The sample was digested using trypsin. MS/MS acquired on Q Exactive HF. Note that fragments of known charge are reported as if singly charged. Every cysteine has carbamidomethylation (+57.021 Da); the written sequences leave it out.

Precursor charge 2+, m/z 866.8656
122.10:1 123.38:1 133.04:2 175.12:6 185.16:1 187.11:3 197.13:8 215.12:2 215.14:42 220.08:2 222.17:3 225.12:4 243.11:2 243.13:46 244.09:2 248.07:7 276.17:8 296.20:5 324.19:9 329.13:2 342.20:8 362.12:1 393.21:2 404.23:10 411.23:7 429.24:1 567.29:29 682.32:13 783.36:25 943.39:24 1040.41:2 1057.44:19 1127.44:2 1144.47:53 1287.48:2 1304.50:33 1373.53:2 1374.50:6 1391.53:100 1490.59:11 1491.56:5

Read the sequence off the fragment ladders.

In neutral form, the 2+ precursor at m/z 866.8656 has a mass of 1731.717 Da.

Reading from the C-terminal end, the y series starts at water plus a proton (19.018):
y1 175.12: +156.10 = R
y2 276.17: +101.05 = T
y3 404.23: +128.06 = Q
y4 567.29: +163.06 = Y
y5 682.32: +115.03 = D
y6 783.36: +101.04 = T
y7 943.39: +160.03 = C(+57.02)
y8 1057.44: +114.05 = N
y9 1144.47: +87.03 = S
y10 1304.50: +160.03 = C(+57.02)
y11 1391.53: +87.03 = S
y12 1490.59: +99.06 = V
Delta mass, final y ion to intact peptide (MH+): 242.13 = a gap that may be E + L/I, or K + N (this step gives no order)

b ions read from the N-terminal end; the starting point is a proton (1.007):
b2 243.13: +242.12 = a gap that may be E + L/I, or K + N (this step gives no order)
b3 342.20: +99.07 = V
b4 429.24: +87.04 = S

These singly charged ions give only part of the sequence: [242.12 Da]VSCSNCTDYQTR.

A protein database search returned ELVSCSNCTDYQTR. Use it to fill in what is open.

Gap 242.12 -> EL (242.127)
Peptide mass: 1731.719 Da (calculated).

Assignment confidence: 0.99
Matched peaks:
175.12 → y1 +R
276.17 → y2 +T
404.23 → y3 +Q
567.29 → y4 +Y
682.32 → y5 +D
783.36 → y6 +T
943.39 → y7 +C
1057.44 → y8 +N
1144.47 → y9 +S
1304.50 → y10 +C
1391.53 → y11 +S
1490.59 → y12 +V
243.13 → b2 +EL
342.20 → b3 +V
429.24 → b4 +S
1040.41 → y8-NH3
1127.44 → y9-NH3
1287.48 → y10-NH3
1373.53 → y11-H2O
1374.50 → y11-NH3
225.12 → b2-H2O
324.19 → b3-H2O
411.23 → b4-H2O
215.14 → a2
187.11 → int VS
220.08 → int SC-CO
248.07 → int SC
133.04 → C(cam) immonium